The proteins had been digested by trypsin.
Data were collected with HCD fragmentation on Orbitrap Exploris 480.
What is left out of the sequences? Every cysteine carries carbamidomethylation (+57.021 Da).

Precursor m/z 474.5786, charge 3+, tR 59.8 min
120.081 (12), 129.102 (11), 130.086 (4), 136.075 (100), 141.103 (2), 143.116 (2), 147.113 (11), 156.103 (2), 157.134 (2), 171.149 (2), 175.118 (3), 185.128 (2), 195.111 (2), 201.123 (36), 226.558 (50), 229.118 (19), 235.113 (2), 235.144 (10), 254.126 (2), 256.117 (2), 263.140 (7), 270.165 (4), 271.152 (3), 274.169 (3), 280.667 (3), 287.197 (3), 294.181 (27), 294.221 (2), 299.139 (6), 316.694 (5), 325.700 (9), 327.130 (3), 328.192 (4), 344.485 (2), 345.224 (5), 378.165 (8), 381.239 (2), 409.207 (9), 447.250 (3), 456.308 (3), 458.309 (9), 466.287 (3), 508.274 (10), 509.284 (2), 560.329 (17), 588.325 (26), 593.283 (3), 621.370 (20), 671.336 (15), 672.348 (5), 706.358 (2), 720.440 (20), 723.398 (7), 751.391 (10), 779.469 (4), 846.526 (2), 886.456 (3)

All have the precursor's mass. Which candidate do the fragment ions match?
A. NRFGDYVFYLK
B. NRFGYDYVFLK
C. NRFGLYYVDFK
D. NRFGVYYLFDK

(C)
Matched b and y ion counts: 2 for A, 2 for B, 8 for C and 3 for D.

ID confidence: high
Fragment ions: 136.075 = imm(Y) | 294.181 = y2 | 588.325 = b5 | 229.118 = b4-H2O++ | 560.329 = a5 | 671.336 = y5 | 120.081 = imm(F) | 129.102 = y1-H2O | 147.113 = y1 | 508.274 = y4 | 235.144 = YV-CO internal | 751.391 = b6 | 409.207 = y3 | 378.165 = YVD internal | 263.140 = YV internal | 130.086 = y1-NH3 | 271.152 = b2 | 254.126 = b2-NH3